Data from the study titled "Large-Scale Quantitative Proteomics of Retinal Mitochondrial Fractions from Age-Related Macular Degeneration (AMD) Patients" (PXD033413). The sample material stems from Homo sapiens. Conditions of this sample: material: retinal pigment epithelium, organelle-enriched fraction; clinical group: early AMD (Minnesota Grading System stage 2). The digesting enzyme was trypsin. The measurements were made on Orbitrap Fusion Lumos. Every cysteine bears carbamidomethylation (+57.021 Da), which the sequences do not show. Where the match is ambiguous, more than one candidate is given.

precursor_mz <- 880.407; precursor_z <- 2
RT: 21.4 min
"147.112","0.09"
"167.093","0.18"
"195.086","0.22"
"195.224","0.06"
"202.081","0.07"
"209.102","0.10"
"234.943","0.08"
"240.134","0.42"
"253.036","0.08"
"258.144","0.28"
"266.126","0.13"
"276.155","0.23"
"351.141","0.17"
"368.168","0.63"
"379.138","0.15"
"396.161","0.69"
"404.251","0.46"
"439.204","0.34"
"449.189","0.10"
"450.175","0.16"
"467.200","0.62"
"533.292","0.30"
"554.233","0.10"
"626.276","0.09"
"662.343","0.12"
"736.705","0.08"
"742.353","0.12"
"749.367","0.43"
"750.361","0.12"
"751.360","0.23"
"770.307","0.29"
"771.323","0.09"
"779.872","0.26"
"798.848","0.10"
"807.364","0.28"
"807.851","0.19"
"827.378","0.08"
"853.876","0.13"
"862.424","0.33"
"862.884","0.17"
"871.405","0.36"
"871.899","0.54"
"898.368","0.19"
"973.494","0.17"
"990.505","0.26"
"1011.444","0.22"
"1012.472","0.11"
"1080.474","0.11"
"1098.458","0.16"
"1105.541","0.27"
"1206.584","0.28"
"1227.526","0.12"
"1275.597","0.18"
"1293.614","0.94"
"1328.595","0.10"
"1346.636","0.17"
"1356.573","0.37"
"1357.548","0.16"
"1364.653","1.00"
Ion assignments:
* 147.112 = y1
* 276.155 = y2
* 404.251 = y3
* 533.292 = y4
* 662.343 = y5
* 749.367 = y6
* 990.505 = y8
* 1105.541 = y9
* 1206.584 = y10
* 1293.614 = y11
* 1364.653 = y12
* 751.360 = y13^2
* 779.872 = y14^2
* 202.081 = b2
* 396.161 = b4
* 467.200 = b5
* 554.233 = b6
* 770.307 = b8
* 898.368 = b9
* 1011.444 = b10
* 1227.526 = b12
* 1356.573 = b13
* 807.364 = b15^2
* 258.144 = y2-H2O
* 973.494 = y8-NH3
* 1275.597 = y11-H2O
* 1346.636 = y12-H2O
* 742.353 = y13-H2O^2
* 379.138 = b4-NH3
* 449.189 = b5-H2O
* 450.175 = b5-NH3
* 1080.474 = b11-H2O
* 798.848 = b15-NH3^2
* 368.168 = a4
* 439.204 = a5
* 871.405 = prec-H2O^2
* 871.899 = prec-NH3^2
* 167.093 = GH-CO internal
* 195.086 = GH internal
* 209.102 = HA internal
* 266.126 = GHA internal
Leading candidate: SNGHASTDQLSEEKEK (almost certain, 99%)
Mods: none | Bonds covered: 14 of 15 | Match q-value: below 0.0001 | Protein: Ras-related protein Rab-27A (RAB27A, P51159) | Species: Homo sapiens | Measured neutral mass: 1758.799 Da